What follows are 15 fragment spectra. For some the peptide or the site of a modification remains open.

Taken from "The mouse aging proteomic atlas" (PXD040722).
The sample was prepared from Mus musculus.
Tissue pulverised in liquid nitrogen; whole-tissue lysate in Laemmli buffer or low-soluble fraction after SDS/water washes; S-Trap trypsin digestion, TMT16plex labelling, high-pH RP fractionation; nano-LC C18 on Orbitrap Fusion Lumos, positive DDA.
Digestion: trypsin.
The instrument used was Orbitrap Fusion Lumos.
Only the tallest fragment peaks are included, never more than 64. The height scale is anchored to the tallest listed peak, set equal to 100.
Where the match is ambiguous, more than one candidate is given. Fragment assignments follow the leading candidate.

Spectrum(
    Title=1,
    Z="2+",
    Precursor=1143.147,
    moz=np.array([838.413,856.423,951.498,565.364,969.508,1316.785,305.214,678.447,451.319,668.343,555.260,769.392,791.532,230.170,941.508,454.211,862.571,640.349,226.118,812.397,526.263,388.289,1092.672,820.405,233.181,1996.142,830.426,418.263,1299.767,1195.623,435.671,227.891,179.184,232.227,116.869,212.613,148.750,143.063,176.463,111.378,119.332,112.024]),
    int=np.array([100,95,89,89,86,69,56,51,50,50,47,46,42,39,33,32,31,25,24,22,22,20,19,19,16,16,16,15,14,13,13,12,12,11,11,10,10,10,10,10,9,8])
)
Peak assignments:
451.32	y1
565.36	y2
678.45	y3
791.53	y4
862.57	y5
1316.79	y9
454.21	b1
555.26	b2
668.34	b3
769.39	b4
856.42	b5
969.51	b6
1299.77	y9-NH3
838.41	b5-H2O
951.50	b6-H2O
640.35	a3
941.51	a6
226.12	int. PQ
526.26	int. PQTQA
305.21	cleaved tag
Suggested sequence: [+304.2071]-C[+45.9877]TLTSIPQTQALLNK[+304.2071]
How sure: 90%

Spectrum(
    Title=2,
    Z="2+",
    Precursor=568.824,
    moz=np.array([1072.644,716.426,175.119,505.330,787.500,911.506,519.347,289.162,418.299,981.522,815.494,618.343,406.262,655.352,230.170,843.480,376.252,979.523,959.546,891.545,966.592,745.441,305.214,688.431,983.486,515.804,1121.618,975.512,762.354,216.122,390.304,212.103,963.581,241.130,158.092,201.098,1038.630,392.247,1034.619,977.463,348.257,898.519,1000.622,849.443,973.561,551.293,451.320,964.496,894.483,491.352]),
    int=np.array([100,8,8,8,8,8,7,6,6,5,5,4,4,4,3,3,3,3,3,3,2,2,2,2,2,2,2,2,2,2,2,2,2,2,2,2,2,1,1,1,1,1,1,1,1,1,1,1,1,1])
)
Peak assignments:
175.12	y1
418.30	b1
505.33	b2
716.43	b4
815.49	b5
158.09	y1-NH3
655.35	y6-CH4SO
390.30	a1
688.43	a4
787.50	a5
305.21	cleaved tag
Suggested sequence: (tmtpro)-LSPNVM(ox)R
How sure: 98%
Cleavages seen: 5 of 6
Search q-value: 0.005
Stretches of unproven order: P3-N4

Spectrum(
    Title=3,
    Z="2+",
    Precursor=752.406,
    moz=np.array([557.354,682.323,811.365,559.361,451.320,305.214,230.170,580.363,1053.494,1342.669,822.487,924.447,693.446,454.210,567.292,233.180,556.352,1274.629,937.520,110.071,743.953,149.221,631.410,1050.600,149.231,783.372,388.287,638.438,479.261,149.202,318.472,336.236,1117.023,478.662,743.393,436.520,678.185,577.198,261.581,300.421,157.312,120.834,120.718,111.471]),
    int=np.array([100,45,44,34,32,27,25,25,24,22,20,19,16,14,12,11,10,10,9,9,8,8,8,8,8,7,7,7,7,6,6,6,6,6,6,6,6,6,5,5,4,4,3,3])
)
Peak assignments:
451.32	y1
580.36	y2
693.45	y3
822.49	y4
937.52	y5
1050.60	y6
454.21	b1
567.29	b2
682.32	b3
811.37	b4
924.45	b5
1053.49	b6
783.37	a4
743.39	precursor-H2O^2
305.21	cleaved tag
Suggested sequence: [+304.2071]-C[+45.9877]LDEIEK[+304.2071]
How sure: 90%

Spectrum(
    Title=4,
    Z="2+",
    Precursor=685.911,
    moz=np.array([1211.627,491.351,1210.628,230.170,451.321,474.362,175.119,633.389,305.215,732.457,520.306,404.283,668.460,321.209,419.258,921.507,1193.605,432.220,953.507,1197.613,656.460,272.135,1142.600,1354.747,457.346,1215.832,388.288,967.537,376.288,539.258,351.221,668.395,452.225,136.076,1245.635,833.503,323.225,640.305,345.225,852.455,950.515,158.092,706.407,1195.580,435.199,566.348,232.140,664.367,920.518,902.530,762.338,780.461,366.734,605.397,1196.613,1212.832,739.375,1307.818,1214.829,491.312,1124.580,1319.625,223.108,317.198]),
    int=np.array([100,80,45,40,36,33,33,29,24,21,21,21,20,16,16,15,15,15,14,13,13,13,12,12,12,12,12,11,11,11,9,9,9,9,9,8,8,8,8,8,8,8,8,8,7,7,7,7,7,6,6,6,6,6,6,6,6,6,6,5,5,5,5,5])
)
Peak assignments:
451.32	y1
566.35	y2
967.54	y6
404.28	b1
491.31	b2
706.41	b4
950.52	y6-NH3
376.29	a1
305.22	cleaved tag
Suggested sequence: (tmtpro)-VSTNVDK(tmtpro)
How sure: 70%
Not ruled out: (tmtpro)-VSSINDK(tmtpro), probability 15%

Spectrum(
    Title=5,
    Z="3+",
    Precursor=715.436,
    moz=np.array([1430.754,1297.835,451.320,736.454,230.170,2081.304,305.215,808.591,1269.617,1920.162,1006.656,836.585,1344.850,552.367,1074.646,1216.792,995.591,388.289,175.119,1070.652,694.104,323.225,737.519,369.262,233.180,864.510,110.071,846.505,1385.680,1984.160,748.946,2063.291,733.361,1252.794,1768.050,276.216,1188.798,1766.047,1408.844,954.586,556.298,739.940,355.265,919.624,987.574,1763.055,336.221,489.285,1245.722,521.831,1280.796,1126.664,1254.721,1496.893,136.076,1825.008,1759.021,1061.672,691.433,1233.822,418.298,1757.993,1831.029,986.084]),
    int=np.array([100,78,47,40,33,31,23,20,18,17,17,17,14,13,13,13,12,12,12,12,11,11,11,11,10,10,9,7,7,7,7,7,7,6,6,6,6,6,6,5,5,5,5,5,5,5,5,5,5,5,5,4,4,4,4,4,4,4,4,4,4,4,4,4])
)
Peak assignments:
451.32	y1
552.37	y2
736.45	y4
864.51	y5
1074.65	y7
737.52	b1
369.26	b1^2
836.59	b2
1070.65	b4
1280.80	b6
1408.84	b7
846.51	y5-H2O
919.62	b3-CH4SO
1006.66	b4-CH4SO
1216.79	b6-CH4SO
1344.85	b7-CH4SO
808.59	a2
1252.79	a6
694.10	precursor-CH4SO^3
305.22	cleaved tag
Suggested sequence: (tmtpro)-K(tmtpro)VM(ox)SPLQSPTK(tmtpro)
How sure: 99%
Cleavages seen: 7 of 10
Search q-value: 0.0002
Stretches of unproven order: M3-S4, P5-L6, S8-P9

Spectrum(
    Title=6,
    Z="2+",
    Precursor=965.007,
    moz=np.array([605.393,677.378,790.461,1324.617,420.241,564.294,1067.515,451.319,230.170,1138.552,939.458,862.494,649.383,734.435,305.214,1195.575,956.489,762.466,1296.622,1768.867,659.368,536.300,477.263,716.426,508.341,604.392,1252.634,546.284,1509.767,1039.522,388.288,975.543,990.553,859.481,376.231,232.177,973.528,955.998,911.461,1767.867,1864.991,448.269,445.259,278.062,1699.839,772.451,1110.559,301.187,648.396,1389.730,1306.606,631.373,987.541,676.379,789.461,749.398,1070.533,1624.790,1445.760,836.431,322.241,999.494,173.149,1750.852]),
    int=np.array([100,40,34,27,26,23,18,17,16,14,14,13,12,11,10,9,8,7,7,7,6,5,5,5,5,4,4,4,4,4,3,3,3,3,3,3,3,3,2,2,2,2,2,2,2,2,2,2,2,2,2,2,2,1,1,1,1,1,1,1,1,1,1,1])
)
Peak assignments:
451.32	y1
508.34	y2
605.39	y3
734.44	y4
862.49	y6
990.55	y7
1252.63	y9
1509.77	y12
420.24	b1
477.26	b2
564.29	b3
677.38	b4
790.46	b5
939.46	b6
1067.52	b7
1138.55	b8
1195.58	b9
1324.62	b10
716.43	y4-H2O
973.53	y7-NH3
546.28	b3-H2O
659.37	b4-H2O
772.45	b5-H2O
1306.61	b10-H2O
536.30	a3
649.38	a4
762.47	a5
911.46	a6
1039.52	a7
1110.56	a8
1296.62	a10
956.00	precursor-H2O^2
956.49	precursor-NH3^2
278.06	int. C[+45.9877]Q
305.21	cleaved tag
Suggested sequence: [+304.2071]-DGSLIC[+45.9877]QAGEPGK[+304.2071]
How sure: 90%

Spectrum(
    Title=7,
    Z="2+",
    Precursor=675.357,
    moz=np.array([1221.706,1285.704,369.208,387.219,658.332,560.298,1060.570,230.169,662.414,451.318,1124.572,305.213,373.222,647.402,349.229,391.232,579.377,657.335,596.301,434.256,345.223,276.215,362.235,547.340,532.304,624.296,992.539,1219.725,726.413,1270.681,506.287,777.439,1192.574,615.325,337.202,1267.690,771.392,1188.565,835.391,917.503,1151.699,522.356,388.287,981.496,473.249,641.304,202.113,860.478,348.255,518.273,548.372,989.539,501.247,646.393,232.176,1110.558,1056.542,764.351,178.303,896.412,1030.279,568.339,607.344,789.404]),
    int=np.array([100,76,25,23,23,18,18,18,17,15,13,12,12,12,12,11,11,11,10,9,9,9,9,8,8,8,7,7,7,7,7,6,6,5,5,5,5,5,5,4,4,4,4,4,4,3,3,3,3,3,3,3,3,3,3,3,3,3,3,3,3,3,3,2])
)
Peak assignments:
451.32	y1
522.36	y2
579.38	y3
726.41	y4
362.24	b1
624.30	b3
662.41	y4-CH4SO
777.44	y5-CH4SO
560.30	b3-CH4SO
764.35	b5-CH4SO
835.39	b6-CH4SO
596.30	a3
305.21	cleaved tag
Suggested sequence: (tmtpro)-GM(ox)DM(ox)GAK(tmtpro)
How sure: 90%
Cleavages seen: 5 of 6
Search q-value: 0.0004
Stretches of unproven order: M2-D3

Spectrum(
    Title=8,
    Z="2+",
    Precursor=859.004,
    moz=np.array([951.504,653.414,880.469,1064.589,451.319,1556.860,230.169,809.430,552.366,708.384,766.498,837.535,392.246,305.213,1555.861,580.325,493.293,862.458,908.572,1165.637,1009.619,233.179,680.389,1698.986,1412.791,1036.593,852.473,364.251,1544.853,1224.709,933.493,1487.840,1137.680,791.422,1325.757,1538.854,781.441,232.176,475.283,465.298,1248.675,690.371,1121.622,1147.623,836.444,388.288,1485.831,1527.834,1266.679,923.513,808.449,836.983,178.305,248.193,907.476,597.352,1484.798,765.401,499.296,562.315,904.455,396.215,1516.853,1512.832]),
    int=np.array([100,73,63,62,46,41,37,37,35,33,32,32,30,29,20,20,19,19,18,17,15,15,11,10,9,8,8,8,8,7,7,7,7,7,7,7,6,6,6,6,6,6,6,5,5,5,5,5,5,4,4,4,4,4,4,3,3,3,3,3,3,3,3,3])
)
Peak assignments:
451.32	y1
552.37	y2
653.41	y3
766.50	y4
837.54	y5
908.57	y6
1009.62	y7
1137.68	y8
1224.71	y9
1325.76	y10
392.25	b1
493.29	b2
580.33	b3
708.38	b4
809.43	b5
880.47	b6
951.50	b7
1064.59	b8
1165.64	b9
1266.68	b10
475.28	b2-H2O
562.32	b3-H2O
690.37	b4-H2O
791.42	b5-H2O
862.46	b6-H2O
933.49	b7-H2O
1147.62	b9-H2O
1248.68	b10-H2O
364.25	a1
465.30	a2
680.39	a4
781.44	a5
852.47	a6
923.51	a7
1036.59	a8
305.21	cleaved tag
Suggested sequence: (tmtpro)-STSQTAAITTK(tmtpro)
How sure: 99%
Cleavages seen: 10 of 10
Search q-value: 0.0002
Stretches of unproven order: none

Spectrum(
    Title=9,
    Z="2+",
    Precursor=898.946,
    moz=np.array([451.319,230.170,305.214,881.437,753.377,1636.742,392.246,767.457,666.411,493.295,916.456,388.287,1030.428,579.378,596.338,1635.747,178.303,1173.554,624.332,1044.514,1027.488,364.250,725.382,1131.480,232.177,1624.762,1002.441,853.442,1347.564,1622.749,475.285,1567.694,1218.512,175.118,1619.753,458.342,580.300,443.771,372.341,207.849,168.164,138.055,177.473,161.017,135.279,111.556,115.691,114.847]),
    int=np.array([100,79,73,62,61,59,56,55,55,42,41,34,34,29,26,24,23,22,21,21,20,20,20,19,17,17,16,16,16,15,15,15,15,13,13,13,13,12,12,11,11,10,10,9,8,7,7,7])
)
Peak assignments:
451.32	y1
579.38	y2
666.41	y3
767.46	y4
916.46	y5
1044.51	y6
1173.55	y7
392.25	b1
493.30	b2
624.33	b3
753.38	b4
881.44	b5
1030.43	b6
1131.48	b7
1218.51	b8
1027.49	y6-NH3
475.29	b2-H2O
364.25	a1
596.34	a3
725.38	a4
853.44	a5
1002.44	a6
305.21	cleaved tag
Suggested sequence: [+304.2071]-STMEQC[+45.9877]TSQK[+304.2071]
How sure: 90%

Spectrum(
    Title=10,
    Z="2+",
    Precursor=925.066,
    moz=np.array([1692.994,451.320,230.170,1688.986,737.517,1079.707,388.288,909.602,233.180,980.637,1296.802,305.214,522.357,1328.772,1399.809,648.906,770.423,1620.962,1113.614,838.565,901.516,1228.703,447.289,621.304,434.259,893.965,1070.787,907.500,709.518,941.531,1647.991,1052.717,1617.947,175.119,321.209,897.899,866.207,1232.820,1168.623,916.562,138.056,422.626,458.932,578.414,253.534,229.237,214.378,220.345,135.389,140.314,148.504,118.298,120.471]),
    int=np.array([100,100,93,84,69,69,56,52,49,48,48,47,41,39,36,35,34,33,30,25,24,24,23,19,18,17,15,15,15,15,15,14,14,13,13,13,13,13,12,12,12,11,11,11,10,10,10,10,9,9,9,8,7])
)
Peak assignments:
451.32	y1
522.36	y2
770.42	y4
737.52	b1
838.57	b2
909.60	b3
980.64	b4
1079.71	b5
1228.70	b6
709.52	a1
305.21	cleaved tag
Suggested sequence: [+304.2071]-K[+304.2071]TAAVC[+45.9877]VAK[+304.2071]
How sure: 90%

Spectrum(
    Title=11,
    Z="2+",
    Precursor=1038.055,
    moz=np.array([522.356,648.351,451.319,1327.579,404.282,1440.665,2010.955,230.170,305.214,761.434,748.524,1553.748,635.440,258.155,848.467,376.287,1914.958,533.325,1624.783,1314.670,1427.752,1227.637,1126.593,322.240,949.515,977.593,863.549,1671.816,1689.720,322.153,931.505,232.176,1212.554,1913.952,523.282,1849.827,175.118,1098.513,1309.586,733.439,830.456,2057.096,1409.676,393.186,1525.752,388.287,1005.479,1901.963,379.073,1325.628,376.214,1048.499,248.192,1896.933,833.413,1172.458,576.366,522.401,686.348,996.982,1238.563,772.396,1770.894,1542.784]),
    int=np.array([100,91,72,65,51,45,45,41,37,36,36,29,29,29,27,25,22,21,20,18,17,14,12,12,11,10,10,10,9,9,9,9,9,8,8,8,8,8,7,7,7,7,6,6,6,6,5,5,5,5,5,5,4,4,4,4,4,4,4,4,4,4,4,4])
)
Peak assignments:
451.32	y1
522.36	y2
635.44	y3
748.52	y4
863.55	y5
977.59	y6
1126.59	y7
1227.64	y8
1314.67	y9
1427.75	y10
1542.78	y11
1671.82	y12
404.28	b1
533.33	b2
648.35	b3
761.43	b4
848.47	b5
949.52	b6
1098.51	b7
1212.55	b8
1327.58	b9
1440.67	b10
1553.75	b11
1624.78	b12
1525.75	y11-NH3
830.46	b5-H2O
931.51	b6-H2O
376.29	a1
733.44	a4
379.07	int. C[+45.9877]ND
305.21	cleaved tag
Suggested sequence: [+304.2071]-VEDLSTC[+45.9877]NDLIAK[+304.2071]
How sure: 90%

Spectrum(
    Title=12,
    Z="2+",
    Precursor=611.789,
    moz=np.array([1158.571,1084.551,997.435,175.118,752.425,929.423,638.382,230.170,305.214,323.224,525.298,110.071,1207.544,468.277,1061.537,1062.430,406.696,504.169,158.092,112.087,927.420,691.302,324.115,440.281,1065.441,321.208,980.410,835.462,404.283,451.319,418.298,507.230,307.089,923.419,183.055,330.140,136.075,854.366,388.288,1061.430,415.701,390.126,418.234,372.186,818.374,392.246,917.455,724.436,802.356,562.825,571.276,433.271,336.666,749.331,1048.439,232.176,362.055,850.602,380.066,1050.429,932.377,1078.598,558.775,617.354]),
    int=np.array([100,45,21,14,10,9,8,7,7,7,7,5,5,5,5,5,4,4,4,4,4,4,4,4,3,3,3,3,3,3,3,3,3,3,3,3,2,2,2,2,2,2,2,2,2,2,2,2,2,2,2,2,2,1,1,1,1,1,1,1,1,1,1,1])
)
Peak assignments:
175.12	y1
324.12	y2
468.28	b1
525.30	b2
638.38	b3
752.43	b4
158.09	y1-NH3
307.09	y2-NH3
691.30	y6-CH4SO
835.46	b5-CH4SO
440.28	a1
112.09	imm. R-NH3
136.08	imm. Y
305.21	cleaved tag
Suggested sequence: [+304.2071]-YGLNM[+15.9949]C[+45.9877]R
How sure: 90%

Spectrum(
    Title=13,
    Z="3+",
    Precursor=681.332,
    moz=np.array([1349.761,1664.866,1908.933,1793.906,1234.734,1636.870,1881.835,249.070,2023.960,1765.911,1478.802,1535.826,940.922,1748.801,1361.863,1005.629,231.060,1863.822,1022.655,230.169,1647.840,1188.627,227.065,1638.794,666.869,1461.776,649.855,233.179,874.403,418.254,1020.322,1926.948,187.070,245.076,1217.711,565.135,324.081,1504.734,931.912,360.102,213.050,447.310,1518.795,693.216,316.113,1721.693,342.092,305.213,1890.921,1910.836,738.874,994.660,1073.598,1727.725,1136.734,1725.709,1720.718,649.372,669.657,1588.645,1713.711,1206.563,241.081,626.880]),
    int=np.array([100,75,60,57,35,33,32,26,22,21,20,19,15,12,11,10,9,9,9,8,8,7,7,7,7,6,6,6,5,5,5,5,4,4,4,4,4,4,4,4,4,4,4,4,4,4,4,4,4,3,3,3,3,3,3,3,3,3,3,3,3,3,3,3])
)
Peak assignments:
249.07	y2
693.22	y6
1020.32	y9
447.31	b2^2
1022.66	b3
1234.73	b5
1349.76	b6
1478.80	b7
1535.83	b8
1664.87	b9
1793.91	b10
1908.93	b11
231.06	y2-H2O
360.10	y3-H2O
1005.63	b3-NH3
1217.71	b5-NH3
666.87	b6-NH3^2
1461.78	b7-NH3
1518.80	b8-NH3
1647.84	b9-NH3
1890.92	b11-H2O
994.66	a3
1636.87	a9
1765.91	a10
187.07	int. EG
227.07	int. DE-H2O
245.08	int. DE
316.11	int. EGE
305.21	cleaved tag
Suggested sequence: (tmtpro)-K(tmtpro)REPDDEGEEDD
How sure: 99%
Cleavages seen: 9 of 11
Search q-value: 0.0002
Stretches of unproven order: K1-R2, P4-D5

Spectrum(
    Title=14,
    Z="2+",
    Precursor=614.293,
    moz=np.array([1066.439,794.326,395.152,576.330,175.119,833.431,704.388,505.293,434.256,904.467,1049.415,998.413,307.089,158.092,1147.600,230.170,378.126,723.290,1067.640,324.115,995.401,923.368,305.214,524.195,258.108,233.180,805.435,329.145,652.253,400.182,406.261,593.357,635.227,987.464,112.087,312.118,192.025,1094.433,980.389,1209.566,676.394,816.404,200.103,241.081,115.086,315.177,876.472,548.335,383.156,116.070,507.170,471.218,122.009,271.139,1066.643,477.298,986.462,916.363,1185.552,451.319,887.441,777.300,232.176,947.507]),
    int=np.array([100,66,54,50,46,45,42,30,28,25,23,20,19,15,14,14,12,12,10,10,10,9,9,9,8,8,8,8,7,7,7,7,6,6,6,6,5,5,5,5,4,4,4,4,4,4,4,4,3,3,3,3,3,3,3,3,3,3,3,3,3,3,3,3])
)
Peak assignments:
175.12	y1
324.12	y2
395.15	y3
524.20	y4
652.25	y5
723.29	y6
794.33	y7
434.26	b1
505.29	b2
576.33	b3
704.39	b4
833.43	b5
904.47	b6
158.09	y1-NH3
307.09	y2-NH3
378.13	y3-NH3
507.17	y4-NH3
635.23	y5-NH3
777.30	y7-NH3
816.40	b5-NH3
887.44	b6-NH3
406.26	a1
477.30	a2
548.34	a3
676.39	a4
805.44	a5
876.47	a6
200.10	int. AQ
258.11	int. QE
271.14	int. AAQ
329.15	int. AQE
400.18	int. AAQE
112.09	imm. R-NH3
305.21	cleaved tag
Suggested sequence: [+304.2071]-EAAQEAC[+45.9877]R
How sure: 90%

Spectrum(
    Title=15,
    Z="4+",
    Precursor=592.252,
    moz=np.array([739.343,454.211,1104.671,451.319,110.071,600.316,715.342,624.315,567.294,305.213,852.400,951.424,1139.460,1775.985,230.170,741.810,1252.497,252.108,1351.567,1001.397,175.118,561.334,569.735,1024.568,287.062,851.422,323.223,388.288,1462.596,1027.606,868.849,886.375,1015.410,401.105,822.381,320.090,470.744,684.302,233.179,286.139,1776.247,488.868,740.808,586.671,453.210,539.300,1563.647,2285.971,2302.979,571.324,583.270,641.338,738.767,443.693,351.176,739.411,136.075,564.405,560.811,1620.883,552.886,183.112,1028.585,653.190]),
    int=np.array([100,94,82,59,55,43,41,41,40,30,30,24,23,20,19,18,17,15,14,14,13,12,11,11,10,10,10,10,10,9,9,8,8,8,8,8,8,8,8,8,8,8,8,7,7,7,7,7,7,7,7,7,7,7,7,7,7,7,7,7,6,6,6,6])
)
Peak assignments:
451.32	y1
600.32	y2
715.34	y3
852.40	y4
1001.40	y5
569.74	y6^2
1252.50	y7
1351.57	y8
740.81	y9^2
454.21	b1
567.29	b2
624.32	b3
739.34	b4
886.38	b5
1462.60	y9-H2O
1563.65	y10-CH4SO
822.38	b5-CH4SO
951.42	b6-CH4SO
539.30	a2
252.11	int. NH
286.14	int. LGD
287.06	int. HC[+45.9877]
320.09	int. GDM[+15.9949]
351.18	int. VNH
401.11	int. NHC[+45.9877]
110.07	imm. H
305.21	cleaved tag
Suggested sequence: [+304.2071]-C[+45.9877]LGDM[+15.9949]EVNHC[+45.9877]HDC[+45.9877]K[+304.2071]
How sure: 90%